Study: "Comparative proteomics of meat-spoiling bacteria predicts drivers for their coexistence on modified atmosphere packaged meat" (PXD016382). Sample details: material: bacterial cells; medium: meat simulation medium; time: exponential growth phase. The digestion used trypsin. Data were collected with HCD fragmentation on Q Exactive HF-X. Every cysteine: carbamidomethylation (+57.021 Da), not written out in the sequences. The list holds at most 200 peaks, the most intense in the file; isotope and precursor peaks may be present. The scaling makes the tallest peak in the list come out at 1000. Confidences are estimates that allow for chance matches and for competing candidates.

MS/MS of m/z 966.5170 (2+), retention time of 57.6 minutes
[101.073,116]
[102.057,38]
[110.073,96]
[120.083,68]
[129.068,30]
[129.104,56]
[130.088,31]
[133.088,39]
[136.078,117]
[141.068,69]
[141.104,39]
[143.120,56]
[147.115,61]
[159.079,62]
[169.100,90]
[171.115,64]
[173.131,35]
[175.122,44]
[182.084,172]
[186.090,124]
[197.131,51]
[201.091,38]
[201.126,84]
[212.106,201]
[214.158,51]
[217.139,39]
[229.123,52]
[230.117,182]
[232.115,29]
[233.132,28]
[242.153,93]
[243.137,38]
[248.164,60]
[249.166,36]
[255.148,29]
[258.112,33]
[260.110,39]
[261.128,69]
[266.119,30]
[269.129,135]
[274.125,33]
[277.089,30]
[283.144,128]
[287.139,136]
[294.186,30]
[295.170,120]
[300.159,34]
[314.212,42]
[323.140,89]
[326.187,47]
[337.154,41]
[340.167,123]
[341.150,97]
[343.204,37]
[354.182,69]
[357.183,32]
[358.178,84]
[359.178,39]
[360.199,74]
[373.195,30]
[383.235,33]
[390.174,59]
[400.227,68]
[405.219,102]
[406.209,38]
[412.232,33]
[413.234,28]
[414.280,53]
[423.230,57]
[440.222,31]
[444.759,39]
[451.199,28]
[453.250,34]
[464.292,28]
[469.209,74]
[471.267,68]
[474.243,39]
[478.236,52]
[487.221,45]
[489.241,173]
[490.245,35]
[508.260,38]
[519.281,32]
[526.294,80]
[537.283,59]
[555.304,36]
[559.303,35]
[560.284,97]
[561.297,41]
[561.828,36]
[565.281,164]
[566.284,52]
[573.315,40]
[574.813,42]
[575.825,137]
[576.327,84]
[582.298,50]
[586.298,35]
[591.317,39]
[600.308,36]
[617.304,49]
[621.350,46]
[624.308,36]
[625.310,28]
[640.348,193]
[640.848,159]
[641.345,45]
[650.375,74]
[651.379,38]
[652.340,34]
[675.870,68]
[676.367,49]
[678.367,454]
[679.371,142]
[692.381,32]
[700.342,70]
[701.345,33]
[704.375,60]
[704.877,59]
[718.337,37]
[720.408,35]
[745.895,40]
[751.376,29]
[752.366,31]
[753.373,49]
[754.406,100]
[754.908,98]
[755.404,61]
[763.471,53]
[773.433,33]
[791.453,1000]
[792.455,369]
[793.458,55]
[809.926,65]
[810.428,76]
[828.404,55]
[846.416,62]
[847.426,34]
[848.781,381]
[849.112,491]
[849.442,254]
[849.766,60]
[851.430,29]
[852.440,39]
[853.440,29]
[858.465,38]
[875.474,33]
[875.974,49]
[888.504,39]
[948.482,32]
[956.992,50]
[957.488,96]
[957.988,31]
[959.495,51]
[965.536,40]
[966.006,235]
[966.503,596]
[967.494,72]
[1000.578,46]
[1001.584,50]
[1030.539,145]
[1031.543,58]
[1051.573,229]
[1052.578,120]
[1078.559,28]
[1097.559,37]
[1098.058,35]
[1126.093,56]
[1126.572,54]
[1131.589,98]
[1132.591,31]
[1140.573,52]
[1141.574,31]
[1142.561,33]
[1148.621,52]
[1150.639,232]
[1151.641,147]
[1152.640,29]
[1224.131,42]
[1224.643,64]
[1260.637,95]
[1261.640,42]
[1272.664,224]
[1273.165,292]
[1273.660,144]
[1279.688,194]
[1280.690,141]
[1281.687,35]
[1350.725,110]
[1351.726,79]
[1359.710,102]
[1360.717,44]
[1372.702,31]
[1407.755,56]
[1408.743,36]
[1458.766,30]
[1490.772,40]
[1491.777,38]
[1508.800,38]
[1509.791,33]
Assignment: AVADAHLLPYVEAGTQLY at M+1
Certainty: strong, 90%
Alternatives: none close
Mods: none
Formula: C89H135N21O27
Monoisotopic mass: 1929.9836 Da
Matched intensity: 48%
Precursor neutral mass: 1931.019 Da (M+1 peak)
Order taken from the database: A1-V2, A5-H6
Peak annotations:
Imm-Q	101.07
Imm-E	102.06
Imm-H	110.07
Imm-Y	136.08
a(2)	143.12
b(2)	171.12
y(1)	182.08
internal-AGT-18	212.11
a(3)	214.16
internal-AGT	230.12
b(3)	242.15
internal-ADA	258.11
internal-GTQ-18	269.13
internal-GTQ	287.14
y(2)	295.17
internal-VEA	300.16
internal-TQL	343.20
b(4)	357.18
internal-AGTQ	358.18
internal-AGTQ+i	359.18
internal-PYV	360.20
internal-GTQL	400.23
y(3)-18	405.22
y(3)	423.23
b(9)^2	444.76
internal-PYVE	489.24
internal-PYVE+i	490.25
b(10)^2	526.29
a(6)	537.28
internal-PYVEA	560.28
b(6)	565.28
b(6)+i	566.28
b(11)^2	575.83
b(11)^2+i	576.33
internal-PYVEAG	617.30
b(12)^2	640.35
b(12)^2+i	640.85
b(12)^2+2i	641.35
a(7)	650.38
a(7)+i	651.38
y(6)	652.34
b(13)^2	675.87
b(13)^2+i	676.37
b(7)	678.37
b(7)+i	679.37
b(14)^2	704.38
b(14)^2+i	704.88
b(15)-18^2	745.90
b(8)	791.45
b(8)+i	792.46
b(8)+2i	793.46
b(16)-18^2	809.93
b(16)-18^2+i	810.43
b(17)^2	875.47
b(17)^2+i	875.97
b(9)	888.50
b(10)	1051.57
b(10)+i	1052.58
y(10)	1140.57
y(10)+i	1141.57
b(11)	1150.64
b(11)+i	1151.64
b(11)+2i	1152.64
b(12)	1279.69
b(12)+i	1280.69
b(12)+2i	1281.69
b(13)	1350.73
b(13)+i	1351.73
b(14)	1407.76
b(15)-18	1490.77
b(15)-18+i	1491.78
b(15)	1508.80
b(15)+i	1509.79